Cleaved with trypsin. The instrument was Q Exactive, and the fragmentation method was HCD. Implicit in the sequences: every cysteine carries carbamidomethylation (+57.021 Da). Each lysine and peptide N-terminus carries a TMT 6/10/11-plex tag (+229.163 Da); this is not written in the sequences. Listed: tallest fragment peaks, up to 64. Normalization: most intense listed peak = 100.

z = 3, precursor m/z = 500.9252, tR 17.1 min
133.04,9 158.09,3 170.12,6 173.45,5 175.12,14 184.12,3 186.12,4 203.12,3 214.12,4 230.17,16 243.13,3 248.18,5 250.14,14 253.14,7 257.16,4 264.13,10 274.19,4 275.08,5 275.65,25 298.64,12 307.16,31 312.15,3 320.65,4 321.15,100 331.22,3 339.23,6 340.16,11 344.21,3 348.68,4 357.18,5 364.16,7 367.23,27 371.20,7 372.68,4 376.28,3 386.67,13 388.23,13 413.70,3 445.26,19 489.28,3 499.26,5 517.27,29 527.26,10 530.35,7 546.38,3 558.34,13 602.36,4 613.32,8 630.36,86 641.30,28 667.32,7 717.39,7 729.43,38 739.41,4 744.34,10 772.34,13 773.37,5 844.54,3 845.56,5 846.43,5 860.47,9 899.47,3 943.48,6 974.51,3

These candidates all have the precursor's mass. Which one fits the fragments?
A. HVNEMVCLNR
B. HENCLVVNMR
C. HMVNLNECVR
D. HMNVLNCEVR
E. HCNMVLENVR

Result: E, HCNMVLENVR.

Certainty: 99%
Labelled peaks: 133.04: immonium C(cam); 158.09: y1-17; 175.12: y1; 184.12: b1(2+); 186.12: internal NV-28; 214.12: internal NV; 230.17: whole tag; 243.13: internal LE; 250.14: y4-18(2+); 257.16: y2-17; 264.13: b2(2+); 274.19: y2; 275.08: internal CN; 312.15: b3-18(2+); 321.15: b3(2+); 339.23: a1; 357.18: internal LEN; 367.23: b1; 371.20: y3-17; 386.67: b4(2+); 388.23: y3; 499.26: a2; 517.27: y4; 527.26: b2; 630.36: y5; 641.30: b3; 729.43: y6; 744.34: a4; 772.34: b4; 860.47: y7; 974.51: y8